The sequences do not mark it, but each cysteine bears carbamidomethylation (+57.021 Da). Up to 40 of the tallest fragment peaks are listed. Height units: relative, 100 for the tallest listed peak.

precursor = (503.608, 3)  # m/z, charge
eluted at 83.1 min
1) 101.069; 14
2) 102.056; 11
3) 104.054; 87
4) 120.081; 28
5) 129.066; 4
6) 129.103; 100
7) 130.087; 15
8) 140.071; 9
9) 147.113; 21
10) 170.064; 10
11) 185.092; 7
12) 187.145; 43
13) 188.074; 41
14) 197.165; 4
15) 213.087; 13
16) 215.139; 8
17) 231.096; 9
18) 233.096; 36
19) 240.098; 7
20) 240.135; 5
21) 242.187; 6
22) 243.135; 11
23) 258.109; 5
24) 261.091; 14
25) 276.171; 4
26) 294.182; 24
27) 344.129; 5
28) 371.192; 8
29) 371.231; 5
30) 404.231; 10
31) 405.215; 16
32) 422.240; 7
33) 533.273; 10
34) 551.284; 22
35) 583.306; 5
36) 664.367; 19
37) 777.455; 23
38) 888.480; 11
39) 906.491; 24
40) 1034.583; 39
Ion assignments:
ion	m/z
y1	147.113
y2	294.182
y3	422.240
y4	551.284
y5	664.367
y6	777.455
y7	906.491
y8	1034.583
b2	261.091
y1-H2O	129.103
y1-NH3	130.087
y2-H2O	276.171
y3-H2O	404.231
y3-NH3	405.215
y4-H2O	533.273
y7-H2O	888.480
b3-H2O	344.129
a2	233.096
int TI-CO	187.145
int ET-H2O	213.087
int TI	215.139
int ET	231.096
int EQ-H2O	240.098
int IK	242.187
int EL	243.135
int EQ	258.109
int LEQ	371.192
int IKE	371.231
Imm-E	102.056
Imm-M	104.054
Imm-F	120.081
ID: METIKELLEQFK
Est. probability: 99%
Modifications: none
Calculated monoisotopic mass: 1507.7956 Da
Matched intensity: 87%
From protein: Benzoyl-CoA reductase, subunit C (HMPREF9195_01437, A0AA87NRR8)
Protein positions: 1-12
Order not shown by the fragments: M1-E2, T3-I4

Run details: Experimental condition: material: cell pellet. Digestion protease: trypsin. Spectrometer: Q Exactive.